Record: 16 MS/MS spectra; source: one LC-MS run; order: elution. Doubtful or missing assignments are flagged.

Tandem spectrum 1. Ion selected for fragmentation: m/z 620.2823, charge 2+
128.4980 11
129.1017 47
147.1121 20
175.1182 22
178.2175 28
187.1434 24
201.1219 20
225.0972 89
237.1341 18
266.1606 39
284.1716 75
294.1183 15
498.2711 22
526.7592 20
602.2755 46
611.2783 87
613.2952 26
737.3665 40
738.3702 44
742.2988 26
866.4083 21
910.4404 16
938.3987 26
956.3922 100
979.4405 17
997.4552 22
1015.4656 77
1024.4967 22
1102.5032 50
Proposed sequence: HSSSLDDVDHK (confidence 99%)
Precursor error: -2.2 ppm; Bond coverage: 6 of 10; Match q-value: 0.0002; Specificity: one end was not made by the enzyme
Marked peaks:
ion	m/z
y1-18	129.1017
y1	147.1121
int SL	201.1219
b2	225.0972
y2-18	266.1606
y2	284.1716
b3-18	294.1183
y4	498.2711
parent-18^2+	611.2783
y5	613.2952
b7	742.2988
y8-18	910.4404
b9-18	938.3987
b9	956.3922
y9-18	997.4552
y9	1015.4656
y10	1102.5032

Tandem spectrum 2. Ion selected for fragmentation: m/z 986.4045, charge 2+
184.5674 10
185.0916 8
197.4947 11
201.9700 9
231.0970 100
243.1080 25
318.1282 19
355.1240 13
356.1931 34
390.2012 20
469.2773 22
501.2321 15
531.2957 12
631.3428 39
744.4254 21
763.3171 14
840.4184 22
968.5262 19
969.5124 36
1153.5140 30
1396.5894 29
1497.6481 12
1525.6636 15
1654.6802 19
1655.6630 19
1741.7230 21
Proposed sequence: SPEGPREEEAAGGEEESPD (confidence 90%)
Precursor error: -1.7 ppm; Bond coverage: 6 of 18; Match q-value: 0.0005; Specificity: one end was not made by the enzyme
Marked peaks:
ion	m/z
b2	185.0916
y2	231.0970
y3	318.1282
b15^2+	763.3171
b11	1153.5140
b14	1396.5894
a15	1497.6481
b15	1525.6636
b16	1654.6802
b17	1741.7230

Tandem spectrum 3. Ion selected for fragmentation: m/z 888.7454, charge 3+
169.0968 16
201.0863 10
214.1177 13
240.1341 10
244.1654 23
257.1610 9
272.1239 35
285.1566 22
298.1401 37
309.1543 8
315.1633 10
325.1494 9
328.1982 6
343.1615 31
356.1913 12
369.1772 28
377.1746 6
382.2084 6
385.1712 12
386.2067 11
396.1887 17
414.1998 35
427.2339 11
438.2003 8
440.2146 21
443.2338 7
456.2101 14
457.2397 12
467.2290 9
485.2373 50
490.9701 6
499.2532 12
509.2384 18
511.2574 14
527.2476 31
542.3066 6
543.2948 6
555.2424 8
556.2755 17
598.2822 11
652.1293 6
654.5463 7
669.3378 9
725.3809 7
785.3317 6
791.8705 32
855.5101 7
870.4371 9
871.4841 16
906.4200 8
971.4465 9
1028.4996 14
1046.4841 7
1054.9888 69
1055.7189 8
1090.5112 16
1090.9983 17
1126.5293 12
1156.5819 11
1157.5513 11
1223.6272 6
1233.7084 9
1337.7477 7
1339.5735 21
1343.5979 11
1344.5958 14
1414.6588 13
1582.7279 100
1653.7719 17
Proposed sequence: AAEAAAAPAESAAPAAGEEPS[Formyl]KEEGEPK (confidence 35%)
Marked peaks:
ion	m/z
int AP	169.0968
int AE	201.0863
int AAA	214.1177
int AAP	240.1341
y2	244.1654
b3	272.1239
int AAAA	285.1566
int PAE	298.1401
b4-18	325.1494
b4	343.1615
int APAE	369.1772
int PAES	385.1712
a5	386.2067
b5-18	396.1887
b5	414.1998
int PAESA	456.2101
a6	457.2397
b6-18	467.2290
b6	485.2373
int PAESAA	527.2476
int PAAGEE	555.2424
b7	556.2755
y15^2+	791.8705
y18^2+	906.4200
y9	1028.4996
y21-17^2+	1046.4841
y21^2+	1054.9888
y22^2+	1090.5112
y10	1157.5513
y12	1343.5979
y12 isotope	1344.5958
y13	1414.6588
y15	1582.7279
y16	1653.7719

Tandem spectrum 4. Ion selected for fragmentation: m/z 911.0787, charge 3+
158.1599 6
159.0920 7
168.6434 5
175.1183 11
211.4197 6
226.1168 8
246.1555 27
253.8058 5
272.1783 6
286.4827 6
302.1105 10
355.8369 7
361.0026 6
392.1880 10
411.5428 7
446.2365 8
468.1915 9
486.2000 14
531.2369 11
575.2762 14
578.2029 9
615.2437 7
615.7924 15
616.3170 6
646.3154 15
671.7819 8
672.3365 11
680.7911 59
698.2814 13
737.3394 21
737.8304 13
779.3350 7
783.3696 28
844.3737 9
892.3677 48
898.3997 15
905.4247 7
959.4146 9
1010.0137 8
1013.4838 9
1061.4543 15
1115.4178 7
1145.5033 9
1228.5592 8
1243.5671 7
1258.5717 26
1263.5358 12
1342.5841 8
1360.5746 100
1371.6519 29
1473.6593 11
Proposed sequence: MD[Dehydrated]KEETKDWILPSDYDHAEAEAR (confidence 75%) / MDKE[Dehydrated]ETKDWILPSDYDHAEAEAR (confidence 10%)
Marked peaks (best match):
ion	m/z
imm(W)	159.0920
y1	175.1183
int D[Dehydrated]K	226.1168
y2	246.1555
int DW	302.1105
y7^2+	392.1880
y4	446.2365
b4-18	468.1915
b4	486.2000
y9^2+	531.2369
y5	575.2762
b5	615.2437
y6	646.3154
y12-18^2+	671.7819
y12^2+	680.7911
b6-18	698.2814
y13^2+	737.3394
y7	783.3696
b7	844.3737
y8	898.3997
b8	959.4146
y9	1061.4543
b9	1145.5033
b10	1258.5717
y11	1263.5358
y12-18	1342.5841
y12	1360.5746
b11	1371.6519
y13	1473.6593

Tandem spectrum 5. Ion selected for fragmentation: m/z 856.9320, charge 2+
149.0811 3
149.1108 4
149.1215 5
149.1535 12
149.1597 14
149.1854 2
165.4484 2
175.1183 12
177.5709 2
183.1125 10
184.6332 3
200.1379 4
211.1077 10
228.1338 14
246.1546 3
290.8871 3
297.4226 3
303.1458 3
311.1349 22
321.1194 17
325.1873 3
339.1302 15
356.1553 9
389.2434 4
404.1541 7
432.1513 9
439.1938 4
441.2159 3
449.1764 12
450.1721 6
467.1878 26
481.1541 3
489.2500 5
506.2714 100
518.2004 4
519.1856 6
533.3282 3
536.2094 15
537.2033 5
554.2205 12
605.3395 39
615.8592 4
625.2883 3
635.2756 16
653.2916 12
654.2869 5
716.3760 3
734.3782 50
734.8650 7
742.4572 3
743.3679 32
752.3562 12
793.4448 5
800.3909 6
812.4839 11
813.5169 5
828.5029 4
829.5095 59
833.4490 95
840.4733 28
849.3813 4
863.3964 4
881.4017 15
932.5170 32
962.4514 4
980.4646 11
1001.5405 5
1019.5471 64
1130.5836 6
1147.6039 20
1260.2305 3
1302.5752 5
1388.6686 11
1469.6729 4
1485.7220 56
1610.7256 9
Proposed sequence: INPD[Dehydrated]GSQSVVEVPYAR (confidence 70%) / INPDGS[Dehydrated]QSVVEVPYAR (confidence 20%)
Marked peaks (best match):
ion	m/z
y1	175.1183
a2	200.1379
b2-17	211.1077
b2	228.1338
y2	246.1546
b3	325.1873
int PD[Dehydrated]GS	339.1302
int PD[Dehydrated]GSQ	467.1878
y4-17	489.2500
y4	506.2714
int PD[Dehydrated]GSQS	554.2205
y5	605.3395
y6-18	716.3760
y6	734.3782
y14^2+	743.3679
y15^2+	800.3909
y7	833.4490
b9-17	863.3964
y8	932.5170
b10-17	962.4514
y9-18	1001.5405
y9	1019.5471
y10-17	1130.5836
y10	1147.6039
y13	1388.6686
y14	1485.7220

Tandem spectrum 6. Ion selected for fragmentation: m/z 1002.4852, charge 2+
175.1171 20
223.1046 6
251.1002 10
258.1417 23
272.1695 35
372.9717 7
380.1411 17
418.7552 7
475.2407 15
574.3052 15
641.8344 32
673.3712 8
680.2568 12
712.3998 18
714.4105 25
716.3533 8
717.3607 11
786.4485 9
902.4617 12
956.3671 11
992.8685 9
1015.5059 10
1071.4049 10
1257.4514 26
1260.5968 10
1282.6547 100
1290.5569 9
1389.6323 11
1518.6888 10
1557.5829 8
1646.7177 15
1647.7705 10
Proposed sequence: SVAVGAEENMNDIVVYHR picked at isotope +1 (confidence 99%)
Bond coverage: 11 of 17; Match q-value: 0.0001
Marked peaks:
ion	m/z
y1	175.1171
b3	258.1417
y3	475.2407
y4	574.3052
y5	673.3712
y6	786.4485
y8	1015.5059
y10	1260.5968
y11	1389.6323
y12	1518.6888
y14	1646.7177

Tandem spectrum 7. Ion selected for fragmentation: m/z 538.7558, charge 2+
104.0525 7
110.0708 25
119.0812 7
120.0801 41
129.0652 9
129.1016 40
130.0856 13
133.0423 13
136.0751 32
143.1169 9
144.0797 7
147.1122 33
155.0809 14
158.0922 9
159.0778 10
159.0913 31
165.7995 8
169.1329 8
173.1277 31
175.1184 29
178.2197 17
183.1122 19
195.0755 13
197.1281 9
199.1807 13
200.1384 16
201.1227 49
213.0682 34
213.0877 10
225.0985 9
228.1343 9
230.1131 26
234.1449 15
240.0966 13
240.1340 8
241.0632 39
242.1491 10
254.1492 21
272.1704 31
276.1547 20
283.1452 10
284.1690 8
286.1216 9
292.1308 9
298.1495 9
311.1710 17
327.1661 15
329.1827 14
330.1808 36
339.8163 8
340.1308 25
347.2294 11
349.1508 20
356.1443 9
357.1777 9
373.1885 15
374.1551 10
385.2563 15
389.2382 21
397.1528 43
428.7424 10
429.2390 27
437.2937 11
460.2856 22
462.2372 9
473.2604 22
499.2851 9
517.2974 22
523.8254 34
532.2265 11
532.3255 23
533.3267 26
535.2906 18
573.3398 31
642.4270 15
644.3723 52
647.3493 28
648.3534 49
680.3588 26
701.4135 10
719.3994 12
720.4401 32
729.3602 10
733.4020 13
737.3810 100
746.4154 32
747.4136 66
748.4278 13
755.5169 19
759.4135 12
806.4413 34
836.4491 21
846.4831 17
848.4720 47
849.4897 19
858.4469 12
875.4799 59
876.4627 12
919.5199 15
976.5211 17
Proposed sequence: C[Pyro-carbamidomethyl]PVGYQLEK (confidence 75%)
Marked peaks:
ion	m/z
y1-18	129.1016
y1-17	130.0856
imm(Y)	136.0751
y1	147.1122
a2	213.0682
b2	241.0632
int PVG	254.1492
y2	276.1547
b3	340.1308
int GYQ	349.1508
y3	389.2382
b4	397.1528
y4-18	499.2851
y4	517.2974
y5	680.3588
y6	737.3810
y7	836.4491

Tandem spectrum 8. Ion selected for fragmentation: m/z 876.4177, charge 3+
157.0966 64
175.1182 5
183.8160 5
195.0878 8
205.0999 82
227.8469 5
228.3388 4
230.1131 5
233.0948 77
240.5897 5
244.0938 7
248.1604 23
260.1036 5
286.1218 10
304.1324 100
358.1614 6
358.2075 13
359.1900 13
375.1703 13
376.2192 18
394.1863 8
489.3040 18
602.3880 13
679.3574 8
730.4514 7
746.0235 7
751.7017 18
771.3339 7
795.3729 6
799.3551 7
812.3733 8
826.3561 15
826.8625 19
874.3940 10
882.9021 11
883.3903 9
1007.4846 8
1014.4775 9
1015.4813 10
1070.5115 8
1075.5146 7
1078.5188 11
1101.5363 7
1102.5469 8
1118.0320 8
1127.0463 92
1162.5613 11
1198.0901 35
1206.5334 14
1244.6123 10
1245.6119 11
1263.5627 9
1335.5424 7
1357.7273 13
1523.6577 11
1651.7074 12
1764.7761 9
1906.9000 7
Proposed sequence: TMAAPQDSLRPGEED[Dehydrated]EGMQLLQTK (confidence 20%) / TMAAPQD[Dehydrated]SLRPGEEDEGMQLLQTK (confidence 10%)
Marked peaks (best match):
ion	m/z
a2	205.0999
int QT	230.1131
b2	233.0948
int QD	244.0938
y2	248.1604
b3-18	286.1218
b3	304.1324
y3-18	358.2075
y3-17	359.1900
b4	375.1703
y3	376.2192
y4	489.3040
y5	602.3880
y6	730.4514
y19^2+	1078.5188
y20-18^2+	1118.0320
y20^2+	1127.0463
y21^2+	1162.5613
y22^2+	1198.0901

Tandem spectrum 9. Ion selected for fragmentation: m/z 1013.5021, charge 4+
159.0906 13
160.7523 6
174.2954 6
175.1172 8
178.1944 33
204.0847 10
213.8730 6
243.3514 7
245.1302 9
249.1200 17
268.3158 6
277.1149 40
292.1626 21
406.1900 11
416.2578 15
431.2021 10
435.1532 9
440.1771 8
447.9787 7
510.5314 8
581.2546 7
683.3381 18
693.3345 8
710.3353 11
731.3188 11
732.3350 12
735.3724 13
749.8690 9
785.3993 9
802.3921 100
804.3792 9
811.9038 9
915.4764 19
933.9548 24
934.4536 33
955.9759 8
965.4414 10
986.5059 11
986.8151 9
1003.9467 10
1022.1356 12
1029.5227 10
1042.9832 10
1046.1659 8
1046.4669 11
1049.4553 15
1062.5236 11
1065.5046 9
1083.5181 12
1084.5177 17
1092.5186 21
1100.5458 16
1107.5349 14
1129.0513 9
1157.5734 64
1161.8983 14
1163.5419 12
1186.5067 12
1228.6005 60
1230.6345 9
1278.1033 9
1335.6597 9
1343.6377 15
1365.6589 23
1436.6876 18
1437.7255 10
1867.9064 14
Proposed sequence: FEYKYSFKGPHLVQSDGTVPFWAHAGNAIPSSDQIR picked at isotope +1 (confidence 90%)
Bond coverage: 19 of 35; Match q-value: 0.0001
Marked peaks:
ion	m/z
imm(W)	159.0906
y1	175.1172
a2	249.1200
b2	277.1149
y3	416.2578
int PFW	431.2021
b3	440.1771
y13^2+	683.3381
y14-17^2+	710.3353
b5	731.3188
y7	802.3921
y15^2+	811.9038
y8	915.4764
y17^2+	933.9548
y17^2+ isotope	934.4536
b7	965.4414
y9	986.5059
b27^3+	1022.1356
b18^2+	1042.9832
y20^2+	1062.5236
b29^3+	1083.5181
b19^2+	1092.5186
y10	1100.5458
y11	1157.5734
y22^2+	1163.5419
y12	1228.6005
y13	1365.6589
y14	1436.6876

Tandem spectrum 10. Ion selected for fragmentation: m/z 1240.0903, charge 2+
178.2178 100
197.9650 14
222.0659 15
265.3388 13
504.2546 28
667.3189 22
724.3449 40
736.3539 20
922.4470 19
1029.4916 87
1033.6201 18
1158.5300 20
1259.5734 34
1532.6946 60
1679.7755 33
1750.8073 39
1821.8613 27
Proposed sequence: LASGETVAAFC[Carbamidomethyl]LTEPSSGSD[Dehydrated]AASIR (confidence 15%) / LASGETVAAFC[Carbamidomethyl]LTEPS[Dehydrated]SGSDAASIR (confidence 5%) / LASGETVAAFC[Carbamidomethyl]LTEPSS[Dehydrated]GSDAASIR (confidence 5%) / LASGETVAAFC[Carbamidomethyl]LTEPSSGS[Dehydrated]DAASIR (confidence 5%)
Marked peaks (best match):
ion	m/z
y11	1029.4916
y12	1158.5300
y13	1259.5734
y15	1532.6946
y16	1679.7755
y17	1750.8073
y18	1821.8613

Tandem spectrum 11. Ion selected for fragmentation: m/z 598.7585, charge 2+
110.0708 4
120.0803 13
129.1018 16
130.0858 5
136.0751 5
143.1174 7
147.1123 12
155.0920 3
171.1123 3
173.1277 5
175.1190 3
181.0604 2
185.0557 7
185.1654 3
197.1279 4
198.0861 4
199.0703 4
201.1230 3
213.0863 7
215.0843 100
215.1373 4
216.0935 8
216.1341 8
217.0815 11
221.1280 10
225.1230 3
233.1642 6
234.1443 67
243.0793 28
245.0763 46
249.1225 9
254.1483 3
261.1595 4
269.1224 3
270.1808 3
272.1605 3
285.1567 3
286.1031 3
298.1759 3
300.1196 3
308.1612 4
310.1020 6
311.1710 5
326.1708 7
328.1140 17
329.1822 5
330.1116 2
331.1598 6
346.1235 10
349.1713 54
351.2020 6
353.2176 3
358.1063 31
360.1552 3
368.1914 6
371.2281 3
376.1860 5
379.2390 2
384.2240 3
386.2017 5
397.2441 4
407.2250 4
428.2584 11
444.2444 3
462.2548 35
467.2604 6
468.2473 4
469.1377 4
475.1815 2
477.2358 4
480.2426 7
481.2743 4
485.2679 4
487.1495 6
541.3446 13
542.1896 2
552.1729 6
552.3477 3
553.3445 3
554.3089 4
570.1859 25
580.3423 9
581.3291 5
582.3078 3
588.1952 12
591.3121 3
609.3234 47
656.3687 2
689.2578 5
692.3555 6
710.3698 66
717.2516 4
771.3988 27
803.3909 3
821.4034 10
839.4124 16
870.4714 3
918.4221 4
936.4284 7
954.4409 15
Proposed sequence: C[Pyro-carbamidomethyl]VDETFLDSK (confidence 75%)
Marked peaks:
ion	m/z
imm(F)	120.0803
y1-18	129.1018
y1-17	130.0858
y1	147.1123
a2	215.0843
y2-18	216.1341
int DE-28	217.0815
int TF-28	221.1280
int FL-28	233.1642
y2	234.1443
b2	243.0793
int DE	245.0763
int TF	249.1225
int FL	261.1595
int DET-18	328.1140
a3	330.1116
y3-18	331.1598
int DET	346.1235
y3	349.1713
b3	358.1063
int FLD	376.1860
y4-18	444.2444
y4	462.2548
b4-18	469.1377
int TFLD	477.2358
b4	487.1495
b5-18	570.1859
b5	588.1952
y5-18	591.3121
y5	609.3234
y6-18	692.3555
y6	710.3698
b6-18	717.2516
y7-18	821.4034
y7	839.4124
y8-18	936.4284
y8	954.4409

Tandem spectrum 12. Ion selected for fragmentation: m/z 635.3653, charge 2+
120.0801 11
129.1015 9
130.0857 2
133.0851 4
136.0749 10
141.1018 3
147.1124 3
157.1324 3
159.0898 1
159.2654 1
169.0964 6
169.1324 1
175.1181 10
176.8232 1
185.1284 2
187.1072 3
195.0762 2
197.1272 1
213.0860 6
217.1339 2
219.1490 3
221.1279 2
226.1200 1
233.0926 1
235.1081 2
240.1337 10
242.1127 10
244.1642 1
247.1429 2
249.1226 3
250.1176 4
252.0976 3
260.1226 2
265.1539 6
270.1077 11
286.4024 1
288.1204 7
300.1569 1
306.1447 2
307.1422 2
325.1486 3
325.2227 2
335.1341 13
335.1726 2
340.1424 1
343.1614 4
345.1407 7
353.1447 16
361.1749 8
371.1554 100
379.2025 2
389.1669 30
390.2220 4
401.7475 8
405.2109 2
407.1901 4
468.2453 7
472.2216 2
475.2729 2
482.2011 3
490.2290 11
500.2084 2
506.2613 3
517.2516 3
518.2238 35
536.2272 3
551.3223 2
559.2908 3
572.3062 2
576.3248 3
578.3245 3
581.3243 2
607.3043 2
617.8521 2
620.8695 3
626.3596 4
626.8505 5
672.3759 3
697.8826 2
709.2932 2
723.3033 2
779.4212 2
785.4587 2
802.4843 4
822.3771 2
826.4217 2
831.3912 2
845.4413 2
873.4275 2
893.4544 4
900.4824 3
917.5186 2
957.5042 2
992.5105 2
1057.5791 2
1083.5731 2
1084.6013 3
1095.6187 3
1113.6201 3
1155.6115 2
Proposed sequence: PAALDLITSGRR (confidence 99%)
Precursor error: -3.2 ppm; Bond coverage: 8 of 11; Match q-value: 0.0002; Specificity: one end was not made by the enzyme
Marked peaks:
ion	m/z
a2	141.1018
b2	169.0964
y1	175.1181
b3	240.1337
y7^2+	401.7475
b5	468.2453
y4	475.2729
y10^2+	551.3223
y5-17	559.2908
y5	576.3248
y11-17^2+	578.3245
b6	581.3243
parent-18^2+	626.3596
parent-17^2+	626.8505
y6-17	672.3759
y7-17	785.4587
y7	802.4843
y8-17	900.4824
y8	917.5186
y10-17	1084.6013
b11	1095.6187

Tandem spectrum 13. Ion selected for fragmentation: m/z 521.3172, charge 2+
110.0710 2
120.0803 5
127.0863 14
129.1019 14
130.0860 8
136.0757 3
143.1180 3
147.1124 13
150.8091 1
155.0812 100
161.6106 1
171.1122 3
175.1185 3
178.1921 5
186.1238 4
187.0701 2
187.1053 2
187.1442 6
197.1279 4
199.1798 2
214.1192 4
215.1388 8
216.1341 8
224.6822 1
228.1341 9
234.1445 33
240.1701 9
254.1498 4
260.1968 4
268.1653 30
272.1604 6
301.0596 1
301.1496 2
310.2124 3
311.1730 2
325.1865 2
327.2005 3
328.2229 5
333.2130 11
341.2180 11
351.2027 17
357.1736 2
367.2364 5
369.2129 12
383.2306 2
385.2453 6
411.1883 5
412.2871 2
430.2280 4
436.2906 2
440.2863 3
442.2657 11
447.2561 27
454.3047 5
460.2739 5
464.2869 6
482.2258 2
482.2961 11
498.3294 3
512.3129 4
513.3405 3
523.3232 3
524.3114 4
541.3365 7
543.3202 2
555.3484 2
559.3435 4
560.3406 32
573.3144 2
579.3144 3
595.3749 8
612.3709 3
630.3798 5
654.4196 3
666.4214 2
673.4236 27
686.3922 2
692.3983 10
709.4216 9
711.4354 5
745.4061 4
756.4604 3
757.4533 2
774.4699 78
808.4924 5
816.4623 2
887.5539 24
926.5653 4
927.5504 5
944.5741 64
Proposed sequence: PGITLLNVSK (confidence 99%)
Precursor error: -3.0 ppm; Bond coverage: 9 of 9; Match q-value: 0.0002; Specificity: one end was not made by the enzyme
Marked peaks:
ion	m/z
a2	127.0863
y1-18	129.1019
y1-17	130.0860
int GI-28	143.1180
y1	147.1124
b2	155.0812
int GI	171.1122
int NV-28	186.1238
int IT-28	187.1442
int IT-18	197.1279
int NV	214.1192
int IT	215.1388
y2-18	216.1341
int LN	228.1341
y2	234.1445
a3	240.1701
b3	268.1653
y5-17^2+	272.1604
int NVS	301.1496
int ITL-18	310.2124
int LNV	327.2005
int ITL	328.2229
y3	333.2130
a4	341.2180
b4-18	351.2027
b4	369.2129
int GITL	385.2453
y4-17	430.2280
int LLNV	440.2863
int TLLN	442.2657
y4	447.2561
a5	454.3047
b5-18	464.2869
b5	482.2961
parent-18^2+	512.3129
y5	560.3406
b6	595.3749
y6	673.4236
b7-17	692.3983
b7	709.4216
y7-18	756.4604
y7	774.4699
b8	808.4924
y8	887.5539
y9-18	926.5653
y9-17	927.5504
y9	944.5741

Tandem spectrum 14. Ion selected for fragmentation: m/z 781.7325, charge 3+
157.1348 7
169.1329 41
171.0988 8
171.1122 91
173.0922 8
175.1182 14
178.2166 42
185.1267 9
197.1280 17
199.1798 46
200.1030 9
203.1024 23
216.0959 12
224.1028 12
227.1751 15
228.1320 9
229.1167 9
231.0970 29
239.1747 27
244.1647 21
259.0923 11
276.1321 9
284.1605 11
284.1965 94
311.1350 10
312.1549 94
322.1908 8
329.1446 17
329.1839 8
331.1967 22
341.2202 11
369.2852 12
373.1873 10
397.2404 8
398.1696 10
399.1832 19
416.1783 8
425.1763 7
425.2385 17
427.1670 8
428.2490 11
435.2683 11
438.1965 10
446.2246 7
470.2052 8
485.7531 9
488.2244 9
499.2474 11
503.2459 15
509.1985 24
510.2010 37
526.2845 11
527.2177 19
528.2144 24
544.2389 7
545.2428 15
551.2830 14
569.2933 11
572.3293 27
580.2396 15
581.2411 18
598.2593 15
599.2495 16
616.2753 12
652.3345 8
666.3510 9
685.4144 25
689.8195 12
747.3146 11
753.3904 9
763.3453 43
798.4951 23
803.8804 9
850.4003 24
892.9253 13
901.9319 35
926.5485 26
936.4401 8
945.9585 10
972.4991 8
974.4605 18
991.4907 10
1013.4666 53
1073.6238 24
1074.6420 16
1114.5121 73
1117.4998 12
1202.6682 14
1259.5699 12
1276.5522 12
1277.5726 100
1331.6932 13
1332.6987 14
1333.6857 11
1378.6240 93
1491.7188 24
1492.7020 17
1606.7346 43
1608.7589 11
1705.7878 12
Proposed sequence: VALIGSPVDLTYTYD[Dehydrated]HLGDSPK (confidence 90%)
Precursor error: -1.6 ppm; Bond coverage: 16 of 21; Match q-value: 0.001
Marked peaks:
ion	m/z
b2	171.1122
y2	244.1647
int SPV	284.1605
b3	284.1965
int PVD	312.1549
y3	331.1967
int SPVD	399.1832
int PVDL	425.2385
y4	446.2246
y5	503.2459
int PVDLT	526.2845
y12^2+	689.8195
y7	753.3904
y14^2+	803.8804
y8	850.4003
y16-18^2+	892.9253
y16^2+	901.9319
y17-18^2+	936.4401
y9	1013.4666
y10	1114.5121
y11-18	1259.5699
y11	1277.5726
y12	1378.6240
y13	1491.7188
y14	1606.7346
y15	1705.7878

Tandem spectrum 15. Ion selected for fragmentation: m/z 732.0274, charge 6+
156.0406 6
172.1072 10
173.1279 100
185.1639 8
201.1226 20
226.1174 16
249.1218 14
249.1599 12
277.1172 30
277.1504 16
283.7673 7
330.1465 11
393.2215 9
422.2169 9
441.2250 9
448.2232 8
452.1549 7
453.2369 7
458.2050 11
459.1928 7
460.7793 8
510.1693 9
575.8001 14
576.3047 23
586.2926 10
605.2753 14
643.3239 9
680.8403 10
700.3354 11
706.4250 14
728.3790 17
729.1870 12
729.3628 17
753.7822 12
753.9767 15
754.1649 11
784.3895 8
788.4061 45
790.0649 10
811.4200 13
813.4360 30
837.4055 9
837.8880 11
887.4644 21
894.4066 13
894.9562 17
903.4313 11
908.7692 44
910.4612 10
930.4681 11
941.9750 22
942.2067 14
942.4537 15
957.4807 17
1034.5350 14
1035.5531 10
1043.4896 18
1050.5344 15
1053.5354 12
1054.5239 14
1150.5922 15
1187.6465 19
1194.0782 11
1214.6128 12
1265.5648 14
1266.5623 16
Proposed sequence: QAFEFPQINYQKYC[Carbamidomethyl]GKPYTYAYGLGLNHFVPDRLC[Carbamidomethyl]K picked at isotope +1 (confidence 85%)
Bond coverage: 10 of 35; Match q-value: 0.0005
Marked peaks:
ion	m/z
a2	172.1072
b3-17	330.1465
b4-18	458.2050
b4-17	459.1928
y9^2+	586.2926
b5-18	605.2753
y10^2+	643.3239
y12^2+	728.3790
y6	788.4061
y14^2+	813.4360
y7	887.4644
y15^2+	894.9562
y23^3+	910.4612
y16^2+	930.4681
y8	1034.5350
y18-18^2+	1053.5354

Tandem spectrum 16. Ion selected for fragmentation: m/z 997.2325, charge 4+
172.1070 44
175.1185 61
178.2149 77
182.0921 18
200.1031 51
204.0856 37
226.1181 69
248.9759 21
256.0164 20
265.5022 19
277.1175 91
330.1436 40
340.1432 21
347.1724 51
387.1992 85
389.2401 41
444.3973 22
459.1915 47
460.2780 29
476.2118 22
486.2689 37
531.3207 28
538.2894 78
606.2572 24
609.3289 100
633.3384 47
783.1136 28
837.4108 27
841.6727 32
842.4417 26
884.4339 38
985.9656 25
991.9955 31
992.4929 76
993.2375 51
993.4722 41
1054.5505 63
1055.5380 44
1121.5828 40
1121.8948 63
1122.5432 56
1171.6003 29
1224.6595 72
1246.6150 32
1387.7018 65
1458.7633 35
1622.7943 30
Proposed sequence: QAFEFPQINYQKYC[Carbamidomethyl]GKPYTYAYGLGLNHFVPDR picked at isotope +1 (confidence 90%)
Bond coverage: 13 of 32; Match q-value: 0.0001
Marked peaks:
ion	m/z
a2	172.1070
y1	175.1185
b2-18	182.0921
b2	200.1031
int PQ	226.1181
int FE	277.1175
b3-17	330.1436
b3	347.1724
y3	387.1992
b4-17	459.1915
b4	476.2118
y4	486.2689
b5-17	606.2572
y5	633.3384
y7	884.4339
y17^2+	991.9955
parent-18^4+	992.4929
b16-17^2+	993.4722
y9	1054.5505
y11	1224.6595
y12	1387.7018
y13	1458.7633

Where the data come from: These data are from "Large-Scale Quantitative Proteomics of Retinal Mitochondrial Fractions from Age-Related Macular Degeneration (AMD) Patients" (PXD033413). The sample was taken from Homo sapiens. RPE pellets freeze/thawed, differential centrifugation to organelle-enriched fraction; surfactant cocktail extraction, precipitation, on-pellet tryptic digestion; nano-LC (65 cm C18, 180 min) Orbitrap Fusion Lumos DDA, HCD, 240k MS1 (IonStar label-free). The protein sample was treated with trypsin for digestion. Instrument: Orbitrap Fusion Lumos.